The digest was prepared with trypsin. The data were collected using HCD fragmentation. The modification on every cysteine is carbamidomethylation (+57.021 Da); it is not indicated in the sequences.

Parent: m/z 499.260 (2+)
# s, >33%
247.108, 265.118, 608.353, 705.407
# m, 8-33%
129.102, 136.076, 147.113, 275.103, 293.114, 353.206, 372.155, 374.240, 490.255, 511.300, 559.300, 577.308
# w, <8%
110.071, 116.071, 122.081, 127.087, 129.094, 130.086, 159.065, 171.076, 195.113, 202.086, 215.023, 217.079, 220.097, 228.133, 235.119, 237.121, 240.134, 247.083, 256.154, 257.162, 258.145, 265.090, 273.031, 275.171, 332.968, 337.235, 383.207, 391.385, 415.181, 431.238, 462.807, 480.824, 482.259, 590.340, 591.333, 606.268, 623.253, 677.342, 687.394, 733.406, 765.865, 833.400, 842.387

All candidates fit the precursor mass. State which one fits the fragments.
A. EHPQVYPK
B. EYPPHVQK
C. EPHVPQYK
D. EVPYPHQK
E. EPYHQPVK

Answer: B, EYPPHVQK. Match counts for b and y ions: 1 for A, 9 for B, 1 for C, 2 for D and 2 for E.

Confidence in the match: near certain
Fragment matches: 147.113 -> y1, 275.171 -> y2, 374.240 -> y3, 511.300 -> y4, 256.154 -> y4++, 608.353 -> y5, 705.407 -> y6, 353.206 -> y6++, 293.114 -> b2, 129.102 -> y1-H2O, 130.086 -> y1-NH3, 257.162 -> y2-H2O, 258.145 -> y2-NH3, 275.103 -> b2-H2O, 372.155 -> b3-H2O, 606.268 -> b5-H2O, 833.400 -> b7-H2O, 265.118 -> a2, 490.255 -> prec-H2O++, 195.113 -> PP internal, 228.133 -> VQ internal, 235.119 -> PH internal, 431.238 -> PPHV internal, 559.300 -> PPHVQ internal, 110.071 -> H immonium, 136.076 -> Y immonium